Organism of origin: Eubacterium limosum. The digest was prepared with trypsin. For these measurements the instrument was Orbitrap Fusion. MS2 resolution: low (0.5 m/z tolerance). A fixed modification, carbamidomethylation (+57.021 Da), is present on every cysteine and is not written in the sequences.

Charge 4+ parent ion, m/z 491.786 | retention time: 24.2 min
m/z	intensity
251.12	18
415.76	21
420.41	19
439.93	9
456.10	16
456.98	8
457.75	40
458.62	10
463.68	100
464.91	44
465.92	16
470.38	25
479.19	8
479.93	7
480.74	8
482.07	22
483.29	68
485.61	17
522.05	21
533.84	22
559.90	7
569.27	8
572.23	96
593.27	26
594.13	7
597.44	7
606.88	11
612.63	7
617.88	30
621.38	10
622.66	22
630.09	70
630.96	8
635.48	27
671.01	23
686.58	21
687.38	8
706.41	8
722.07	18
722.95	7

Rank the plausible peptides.
LHDGVAISEKKANVELIK, probability 99%

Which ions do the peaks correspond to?
251.12 b_2 | 420.41 y_11^3+ | 457.75 y_8^2+ | 522.05 y_9^2+ or b_5 | 533.84 y_15^3+ | 569.27 b_16^3+ | 572.23 y_16^3+ | 593.27 b_6 | 594.13 b_6 M+1 | 606.88 b_17^3+ | 617.88 y_17^3+ | 630.09 y_11^2+ | 686.58 y_12^2+ | 706.41 b_7 | 722.07 y_13^2+

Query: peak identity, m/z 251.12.
The peak at m/z 251.12 is b_2: the first 2 residues (LH), charge 1+.

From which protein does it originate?
Trimethylamine methyltransferase (B2M23_02255, A0AAC9QRJ9), residues 384 to 401 (other genes whose proteins hold it: 1).

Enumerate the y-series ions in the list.
y8, y11, y12, y13, y15, y16 and y17.

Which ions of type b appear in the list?
b2, b6, b7, b16 and b17.